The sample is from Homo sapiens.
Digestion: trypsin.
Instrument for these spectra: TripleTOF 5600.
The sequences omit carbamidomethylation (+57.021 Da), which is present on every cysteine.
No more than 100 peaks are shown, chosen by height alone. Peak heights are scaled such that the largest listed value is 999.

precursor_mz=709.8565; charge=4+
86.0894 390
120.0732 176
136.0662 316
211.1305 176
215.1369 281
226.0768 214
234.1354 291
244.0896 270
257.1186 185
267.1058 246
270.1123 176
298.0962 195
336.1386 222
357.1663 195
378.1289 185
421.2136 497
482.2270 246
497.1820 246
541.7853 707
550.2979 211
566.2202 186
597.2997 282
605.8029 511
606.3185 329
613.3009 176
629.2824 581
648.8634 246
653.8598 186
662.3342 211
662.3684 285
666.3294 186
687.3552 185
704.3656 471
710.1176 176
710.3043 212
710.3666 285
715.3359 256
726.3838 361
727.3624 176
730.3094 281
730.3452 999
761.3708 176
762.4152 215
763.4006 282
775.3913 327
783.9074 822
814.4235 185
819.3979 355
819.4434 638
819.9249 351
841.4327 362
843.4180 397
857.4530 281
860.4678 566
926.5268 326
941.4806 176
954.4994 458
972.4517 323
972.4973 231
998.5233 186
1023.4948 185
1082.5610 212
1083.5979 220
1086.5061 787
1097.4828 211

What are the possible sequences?
1. LREFASHLQQLQDALNELTEEHSK, 99%

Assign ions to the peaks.
215.1369 internal LT, 244.0896 internal QD, 267.1058 internal EH, 421.2136 b7^2, 482.2270 y4-H2O, 541.7853 b9^2, 597.2997 b10-NH3^2, 605.8029 b10^2, 629.2824 y5, 653.8598 b11-NH3^2, 662.3684 b11^2, 687.3552 b6-NH3, 704.3656 b6, 726.3838 b12^2, 730.3452 y6, 775.3913 b13-NH3^2, 783.9074 b13^2, 841.4327 b7, 843.4180 y7, 954.4994 b8, 972.4517 y8, 1082.5610 b9, 1086.5061 y9

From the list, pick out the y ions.
y5, y6, y7, y8 and y9.